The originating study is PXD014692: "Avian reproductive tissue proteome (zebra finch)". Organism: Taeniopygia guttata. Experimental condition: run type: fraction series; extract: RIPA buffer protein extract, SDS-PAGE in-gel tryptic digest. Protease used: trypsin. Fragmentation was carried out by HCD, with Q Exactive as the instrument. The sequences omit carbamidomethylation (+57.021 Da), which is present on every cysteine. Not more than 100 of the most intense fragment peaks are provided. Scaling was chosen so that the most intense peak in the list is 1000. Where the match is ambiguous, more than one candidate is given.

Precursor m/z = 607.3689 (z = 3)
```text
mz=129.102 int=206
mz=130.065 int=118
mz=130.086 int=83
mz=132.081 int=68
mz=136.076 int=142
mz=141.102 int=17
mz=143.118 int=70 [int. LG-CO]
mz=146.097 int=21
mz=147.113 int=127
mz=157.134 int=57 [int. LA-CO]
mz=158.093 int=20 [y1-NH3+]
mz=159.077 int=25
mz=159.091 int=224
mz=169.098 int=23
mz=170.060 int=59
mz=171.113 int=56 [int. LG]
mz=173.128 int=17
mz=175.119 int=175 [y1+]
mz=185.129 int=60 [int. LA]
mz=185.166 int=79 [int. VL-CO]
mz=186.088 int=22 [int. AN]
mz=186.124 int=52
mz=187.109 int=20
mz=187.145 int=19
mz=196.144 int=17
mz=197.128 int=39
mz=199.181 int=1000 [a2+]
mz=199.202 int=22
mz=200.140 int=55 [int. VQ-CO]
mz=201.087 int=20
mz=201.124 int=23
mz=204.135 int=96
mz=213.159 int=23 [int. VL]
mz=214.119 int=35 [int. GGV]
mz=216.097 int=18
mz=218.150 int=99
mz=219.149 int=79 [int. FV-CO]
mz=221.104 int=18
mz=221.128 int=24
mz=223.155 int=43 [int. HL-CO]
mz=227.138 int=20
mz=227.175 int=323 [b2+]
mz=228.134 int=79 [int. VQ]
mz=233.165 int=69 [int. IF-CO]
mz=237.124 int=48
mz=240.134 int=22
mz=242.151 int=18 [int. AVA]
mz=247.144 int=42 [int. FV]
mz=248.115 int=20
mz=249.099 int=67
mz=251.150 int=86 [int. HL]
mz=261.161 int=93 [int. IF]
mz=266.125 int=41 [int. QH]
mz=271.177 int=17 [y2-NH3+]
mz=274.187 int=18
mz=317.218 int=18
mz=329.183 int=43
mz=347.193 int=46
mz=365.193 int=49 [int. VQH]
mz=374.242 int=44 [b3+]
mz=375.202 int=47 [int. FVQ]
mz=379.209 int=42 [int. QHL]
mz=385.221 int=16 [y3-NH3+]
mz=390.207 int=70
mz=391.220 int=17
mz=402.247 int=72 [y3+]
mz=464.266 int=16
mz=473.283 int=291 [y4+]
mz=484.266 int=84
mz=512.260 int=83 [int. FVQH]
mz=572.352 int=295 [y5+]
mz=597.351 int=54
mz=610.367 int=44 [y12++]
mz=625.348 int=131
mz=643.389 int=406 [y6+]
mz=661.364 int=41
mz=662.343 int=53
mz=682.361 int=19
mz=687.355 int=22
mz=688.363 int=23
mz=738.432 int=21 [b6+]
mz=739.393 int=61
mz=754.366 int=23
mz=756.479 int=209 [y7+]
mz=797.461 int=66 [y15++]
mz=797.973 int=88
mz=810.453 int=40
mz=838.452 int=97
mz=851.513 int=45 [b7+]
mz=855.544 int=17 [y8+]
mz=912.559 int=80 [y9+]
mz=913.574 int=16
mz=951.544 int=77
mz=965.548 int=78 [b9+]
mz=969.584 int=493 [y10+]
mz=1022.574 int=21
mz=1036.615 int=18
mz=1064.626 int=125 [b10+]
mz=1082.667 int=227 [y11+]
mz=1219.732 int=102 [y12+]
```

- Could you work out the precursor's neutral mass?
  By the relation M = (m/z − 1.00728) × 3, M is 1819.085 Da.

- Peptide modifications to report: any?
  The answer is no.

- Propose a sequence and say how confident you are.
  LIFVQHLGGVLAVANIR (confidence 0.99)

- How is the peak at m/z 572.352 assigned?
  mz=572.352; ion=y5+; description=the last 5 residues (VANIR), charge 1+

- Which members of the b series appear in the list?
  b2, b3, b6, b7, b9 and b10.